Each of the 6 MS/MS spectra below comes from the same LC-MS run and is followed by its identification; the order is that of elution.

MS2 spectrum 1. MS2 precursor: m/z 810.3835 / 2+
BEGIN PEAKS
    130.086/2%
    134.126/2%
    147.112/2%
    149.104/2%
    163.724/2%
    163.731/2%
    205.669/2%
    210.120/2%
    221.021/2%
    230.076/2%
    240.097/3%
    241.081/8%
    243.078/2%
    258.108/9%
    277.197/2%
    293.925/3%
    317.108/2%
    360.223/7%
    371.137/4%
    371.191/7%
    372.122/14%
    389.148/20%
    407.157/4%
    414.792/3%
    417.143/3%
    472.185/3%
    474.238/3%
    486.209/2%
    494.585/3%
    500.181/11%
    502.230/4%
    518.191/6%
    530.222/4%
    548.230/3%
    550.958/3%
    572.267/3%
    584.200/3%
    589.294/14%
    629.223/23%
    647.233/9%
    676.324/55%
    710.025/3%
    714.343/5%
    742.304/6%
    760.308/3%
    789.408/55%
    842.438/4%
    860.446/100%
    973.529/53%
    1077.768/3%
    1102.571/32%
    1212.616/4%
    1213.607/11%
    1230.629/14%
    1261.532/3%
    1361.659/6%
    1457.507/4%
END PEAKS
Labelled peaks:
147.112  y1
360.223  y3
589.294  y5
676.324  y6
789.408  y7
860.446  y8
973.529  y9
1102.571  y10
1230.629  y11
1361.659  y12
518.191  b4
647.233  b5
130.086  y1-NH3
572.267  y5-NH3
842.438  y8-H2O
1212.616  y11-H2O
1213.607  y11-NH3
241.081  b2-H2O
372.122  b3-H2O
500.181  b4-H2O
629.223  b5-H2O
742.304  b6-H2O
230.076  int. ND
240.097  int. QE-H2O
258.108  int. QE
317.108  int. SND
371.137  int. EMQ-H2O
371.191  int. QEI
389.148  int. EMQ
502.230  int. MQEI
Suggested sequence: EEMQEIALSNDNVK
Conf.: 0.99
Modifications: none; Monoisotopic mass: 1618.7509 Da; Protein match: Leucine--tRNA ligase (leuS, P67512)

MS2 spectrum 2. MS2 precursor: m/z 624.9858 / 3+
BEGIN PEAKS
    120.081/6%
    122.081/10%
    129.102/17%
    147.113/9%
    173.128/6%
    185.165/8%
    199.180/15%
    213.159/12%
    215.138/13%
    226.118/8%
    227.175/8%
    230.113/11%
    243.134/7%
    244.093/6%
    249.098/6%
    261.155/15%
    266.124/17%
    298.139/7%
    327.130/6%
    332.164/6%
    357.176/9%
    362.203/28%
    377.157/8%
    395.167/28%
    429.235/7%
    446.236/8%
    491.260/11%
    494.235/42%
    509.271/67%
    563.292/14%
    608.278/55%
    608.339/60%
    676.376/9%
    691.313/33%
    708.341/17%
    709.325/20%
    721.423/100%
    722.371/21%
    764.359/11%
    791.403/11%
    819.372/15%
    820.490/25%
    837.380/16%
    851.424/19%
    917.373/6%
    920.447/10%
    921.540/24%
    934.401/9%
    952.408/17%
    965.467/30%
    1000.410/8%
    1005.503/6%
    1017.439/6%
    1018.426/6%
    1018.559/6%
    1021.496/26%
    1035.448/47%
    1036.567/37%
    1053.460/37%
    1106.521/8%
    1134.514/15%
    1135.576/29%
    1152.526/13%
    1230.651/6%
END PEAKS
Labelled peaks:
147.113  y1
261.155  y2
362.203  y3
509.271  y4
608.339  y5
721.423  y6
820.490  y7
921.540  y8
1036.567  y9
266.124  b2
395.167  b3
494.235  b4
608.278  b5
709.325  b6
837.380  b7
952.408  b8
1053.460  b9
1152.526  b10
129.102  y1-H2O
491.260  y4-H2O
1018.559  y9-H2O
249.098  b2-NH3
377.157  b3-H2O
691.313  b6-H2O
819.372  b7-H2O
934.401  b8-H2O
1035.448  b9-H2O
1134.514  b10-H2O
185.165  int. VL-CO
213.159  int. VL
230.113  int. TQ
244.093  int. QD
357.176  int. QEV
429.235  int. DTVL
120.081  F immonium
Suggested sequence: HQEVNTQDTVLVFTNK
Conf.: 0.99
Modifications: none; Monoisotopic mass: 1871.9377 Da

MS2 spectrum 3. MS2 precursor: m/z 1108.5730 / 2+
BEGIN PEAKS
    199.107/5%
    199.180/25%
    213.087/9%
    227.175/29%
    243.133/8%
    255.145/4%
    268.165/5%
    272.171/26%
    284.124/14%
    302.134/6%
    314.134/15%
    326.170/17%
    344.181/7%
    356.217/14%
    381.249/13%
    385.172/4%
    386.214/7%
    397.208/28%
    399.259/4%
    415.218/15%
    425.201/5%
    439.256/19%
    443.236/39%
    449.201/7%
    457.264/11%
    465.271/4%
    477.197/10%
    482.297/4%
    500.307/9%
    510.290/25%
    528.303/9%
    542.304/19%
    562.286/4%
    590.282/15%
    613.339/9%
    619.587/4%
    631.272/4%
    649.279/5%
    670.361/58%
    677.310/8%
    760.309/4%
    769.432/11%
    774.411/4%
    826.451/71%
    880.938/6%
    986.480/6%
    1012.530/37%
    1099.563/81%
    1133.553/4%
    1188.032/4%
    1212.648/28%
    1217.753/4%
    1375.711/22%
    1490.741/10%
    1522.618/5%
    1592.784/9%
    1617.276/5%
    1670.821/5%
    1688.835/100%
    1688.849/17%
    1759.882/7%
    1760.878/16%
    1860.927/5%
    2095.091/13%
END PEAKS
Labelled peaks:
272.171  y2
386.214  y3
443.236  y4
542.304  y5
613.339  y6
670.361  y7
769.432  y8
826.451  y9
1012.530  y10
1099.563  y11
1212.648  y12
1375.711  y13
1490.741  y14
1688.835  y16
1759.882  y17
1860.927  y18
227.175  b2
356.217  b3
457.264  b4
528.303  b5
255.145  y2-NH3
1670.821  y16-H2O
439.256  b4-H2O
510.290  b5-H2O
986.480  b9-H2O
199.180  a2
500.307  a5
199.107  int. PT
243.133  int. IE
284.124  int. ETA-H2O
302.134  int. ETA
314.134  int. PTD
326.170  int. IET-H2O
344.181  int. IET
385.172  int. APTD
415.218  int. IETA
477.197  int. PTDY
590.282  int. PTDYL
677.310  int. PTDYLS
Suggested sequence: IIETAPTDYLSWGVGAVGNPR
Conf.: 0.99
Modifications: none; Monoisotopic mass: 2215.1273 Da

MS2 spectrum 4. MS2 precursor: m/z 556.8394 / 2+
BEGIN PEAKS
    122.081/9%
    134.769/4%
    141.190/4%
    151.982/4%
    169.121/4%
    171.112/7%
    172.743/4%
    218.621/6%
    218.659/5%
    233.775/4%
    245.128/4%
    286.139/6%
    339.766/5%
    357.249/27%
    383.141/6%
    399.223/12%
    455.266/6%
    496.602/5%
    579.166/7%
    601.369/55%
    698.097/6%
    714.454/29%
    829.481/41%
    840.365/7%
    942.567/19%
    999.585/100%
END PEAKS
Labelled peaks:
357.249  y3
601.369  y5
714.454  y6
829.481  y7
942.567  y8
999.585  y9
171.112  b2
399.223  b4
245.128  int. PF
286.139  int. GLD
455.266  int. LPFP
Suggested sequence: IGLDLPFPIK
Conf.: 0.99
Modifications: none; Monoisotopic mass: 1111.6641 Da; Protein match: Energy-coupling factor transporter ATP-binding protein EcfA1 (ecfA1, Q99S47)

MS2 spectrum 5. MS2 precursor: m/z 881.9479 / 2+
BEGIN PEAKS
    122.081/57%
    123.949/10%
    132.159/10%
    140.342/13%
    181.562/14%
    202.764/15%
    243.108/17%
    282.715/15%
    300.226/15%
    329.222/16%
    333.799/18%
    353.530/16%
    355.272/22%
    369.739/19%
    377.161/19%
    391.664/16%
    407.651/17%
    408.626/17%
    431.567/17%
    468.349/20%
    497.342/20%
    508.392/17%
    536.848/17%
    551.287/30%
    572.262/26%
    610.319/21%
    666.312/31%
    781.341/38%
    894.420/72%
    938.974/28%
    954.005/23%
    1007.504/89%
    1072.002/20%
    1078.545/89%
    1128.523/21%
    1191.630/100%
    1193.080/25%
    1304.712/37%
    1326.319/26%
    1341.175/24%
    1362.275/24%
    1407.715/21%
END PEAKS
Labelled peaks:
551.287  y5
666.312  y6
781.341  y7
894.420  y8
1007.504  y9
1078.545  y10
1191.630  y11
1304.712  y12
243.108  b3
572.262  b6
Suggested sequence: GNASEILALIDDTATMK
Conf.: 0.99
Modifications: none; Monoisotopic mass: 1761.8819 Da; Protein match: Hydroxyethylthiazole kinase (thiM, P66922)

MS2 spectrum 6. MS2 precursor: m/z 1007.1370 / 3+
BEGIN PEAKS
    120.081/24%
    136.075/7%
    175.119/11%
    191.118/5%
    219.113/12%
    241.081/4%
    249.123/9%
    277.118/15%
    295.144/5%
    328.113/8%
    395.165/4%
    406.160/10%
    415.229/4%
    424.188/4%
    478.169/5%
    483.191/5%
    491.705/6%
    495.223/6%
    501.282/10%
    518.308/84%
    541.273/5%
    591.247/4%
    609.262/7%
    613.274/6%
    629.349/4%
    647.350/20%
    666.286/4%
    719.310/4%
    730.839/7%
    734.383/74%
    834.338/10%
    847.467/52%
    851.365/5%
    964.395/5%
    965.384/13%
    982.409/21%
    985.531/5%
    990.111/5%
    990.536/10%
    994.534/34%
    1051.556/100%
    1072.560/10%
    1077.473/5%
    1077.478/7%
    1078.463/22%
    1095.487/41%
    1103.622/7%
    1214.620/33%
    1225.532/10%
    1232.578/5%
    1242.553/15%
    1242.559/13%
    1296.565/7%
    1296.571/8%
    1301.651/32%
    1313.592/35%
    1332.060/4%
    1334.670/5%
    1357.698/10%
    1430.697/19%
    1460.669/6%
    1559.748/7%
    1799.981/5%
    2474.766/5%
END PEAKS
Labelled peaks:
175.119  y1
518.308  y4
647.350  y5
734.383  y6
847.467  y7
994.534  y8
1051.556  y9
1214.620  y10
1301.651  y11
1430.697  y12
1559.748  y13
609.262  b5
851.365  b7
982.409  b8
491.705  b8^2
1095.487  b9
1242.559  b10
1313.592  b11
1460.669  b12
730.839  b12^2
501.282  y4-NH3
415.229  y7-H2O^2
591.247  b5-H2O
719.310  b6-H2O
834.338  b7-NH3
964.395  b8-H2O
965.384  b8-NH3
483.191  b8-NH3^2
1077.478  b9-H2O
1078.463  b9-NH3
1225.532  b10-NH3
613.274  b10-NH3^2
1296.571  b11-NH3
1242.553  b21-H2O^2
191.118  int. FA-CO
219.113  int. FA
249.123  int. FE-CO
277.118  int. FE
406.160  int. FEE
495.223  int. FAFE
120.081  F immonium
136.075  Y immonium
Suggested sequence: QLDDHQNMIFAFEESYGFLSEPFVR
Conf.: 0.99
Modifications: none; Monoisotopic mass: 3018.3858 Da; Protein match: Phosphoglucomutase (pgcA, Q99RE2)

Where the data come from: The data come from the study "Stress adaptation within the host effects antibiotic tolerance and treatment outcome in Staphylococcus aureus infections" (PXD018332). Derived from Staphylococcus aureus. The study asks how host-mediated stress (acidic pH, neutrophils, murine abscesses) and antibiotic treatment promote antibiotic-tolerant persisters in Staphylococcus aureus. Proteomics of insoluble protein fractions was used to link protein aggregation with dormancy and regrowth. Cleaved with trypsin. The measurements were made on Q Exactive.